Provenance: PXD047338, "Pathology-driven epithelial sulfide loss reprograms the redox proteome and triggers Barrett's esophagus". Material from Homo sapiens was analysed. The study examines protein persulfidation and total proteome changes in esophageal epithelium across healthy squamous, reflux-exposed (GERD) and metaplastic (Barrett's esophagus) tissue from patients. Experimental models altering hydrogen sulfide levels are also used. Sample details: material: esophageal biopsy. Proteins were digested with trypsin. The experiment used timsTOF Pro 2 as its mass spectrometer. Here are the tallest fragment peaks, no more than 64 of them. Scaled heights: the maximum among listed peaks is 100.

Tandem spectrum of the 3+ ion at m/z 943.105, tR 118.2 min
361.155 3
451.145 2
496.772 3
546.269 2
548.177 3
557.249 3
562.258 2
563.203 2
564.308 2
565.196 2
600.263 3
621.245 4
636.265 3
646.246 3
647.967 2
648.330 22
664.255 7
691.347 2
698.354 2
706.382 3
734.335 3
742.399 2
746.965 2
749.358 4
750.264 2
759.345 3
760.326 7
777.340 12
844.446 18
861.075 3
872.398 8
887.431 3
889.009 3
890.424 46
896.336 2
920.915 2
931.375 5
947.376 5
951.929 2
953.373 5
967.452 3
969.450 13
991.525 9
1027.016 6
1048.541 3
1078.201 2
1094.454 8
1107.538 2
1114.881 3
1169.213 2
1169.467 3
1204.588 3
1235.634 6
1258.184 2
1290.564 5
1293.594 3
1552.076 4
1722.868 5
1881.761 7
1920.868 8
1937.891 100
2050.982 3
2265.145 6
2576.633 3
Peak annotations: 648.330 = y5, 844.446 = y7 +PV, 991.525 = y8 +F, 691.347 = y11 2+ +FNE, 920.915 = y16 2+, 1937.891 = y17 +P, 969.450 = y17 2+, 2050.982 = y18 +I, 451.145 = b4, 565.196 = b5 +N, 664.255 = b6 +V, 777.340 = b7 +L, 890.424 = b8 +I, 1920.868 = y17-NH3, 600.263 = b6-CH4SO, 646.246 = b6-H2O, 759.345 = b7-H2O, 760.326 = b7-NH3, 872.398 = b8-H2O, 636.265 = a6, 361.155 = internal M[+15.9949]NV
Interpretation: SSEM[+15.9949]NVLIPTEGGDFNEFPVPEQFK (0.90)
Modified residues: oxidation on M4
Monoisotopic mass: 2826.3058 Da
Backbone bonds with an ion: 10 of 24
Protein: Adenylyl cyclase-associated protein 1 (CAP1, Q01518)